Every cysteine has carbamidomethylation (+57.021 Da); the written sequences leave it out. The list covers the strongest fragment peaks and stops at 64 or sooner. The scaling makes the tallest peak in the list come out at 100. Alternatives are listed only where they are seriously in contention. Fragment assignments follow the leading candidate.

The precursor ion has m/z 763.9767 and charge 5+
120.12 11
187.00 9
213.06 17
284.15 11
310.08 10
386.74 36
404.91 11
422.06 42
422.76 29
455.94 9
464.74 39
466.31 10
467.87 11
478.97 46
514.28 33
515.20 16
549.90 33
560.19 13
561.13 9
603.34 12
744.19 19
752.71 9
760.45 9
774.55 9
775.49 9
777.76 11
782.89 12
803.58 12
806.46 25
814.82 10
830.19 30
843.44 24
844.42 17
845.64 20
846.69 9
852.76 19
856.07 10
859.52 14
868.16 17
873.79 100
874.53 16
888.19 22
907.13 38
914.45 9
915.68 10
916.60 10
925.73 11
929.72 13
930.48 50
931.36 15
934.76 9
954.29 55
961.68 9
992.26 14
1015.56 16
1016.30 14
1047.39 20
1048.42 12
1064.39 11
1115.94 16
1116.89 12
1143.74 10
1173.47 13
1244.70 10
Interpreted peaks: y25+++ 873.79 | y28+++ 954.29 | y27+++ 930.48 | b9++ 478.97 | b8++ 422.06 | y26+++ 907.13 | b7++ 386.74 | b10++ 514.28 | b11++ 549.90 | y24+++ 830.19 | b8+ 843.44 | y20++ 1047.39 | y21++ 1115.94 | y22++ 1173.47 | b5+ 560.19 | y22+++ 782.89 | imm(F) 120.12 | b3+ 310.08 | y8+ 915.68 | y10+ 1143.74 | y24++ 1244.70 | y14++ 774.55 | y18++ 961.68 | precursor-H2O^5 760.45
Hits: {"DGHLHPDAIAAVMAADHGDAFGVLGPHQ[Deamidated]VAPGTWEVR": "35%", "DGHLHPDAIAAVMAADHGDAFGVLGPHQVAPGTWEVR as its M+1 isotope": "20%"}

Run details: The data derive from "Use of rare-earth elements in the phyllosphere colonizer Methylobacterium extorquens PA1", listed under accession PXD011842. The sample was obtained from Methylorubrum extorquens PA1. Sample details: strain: PA1; material: bacterial cells. Protease for the digest: trypsin. Recorded with HCD fragmentation (instrument: Orbitrap Fusion). Fragment tolerance: 0.5 m/z.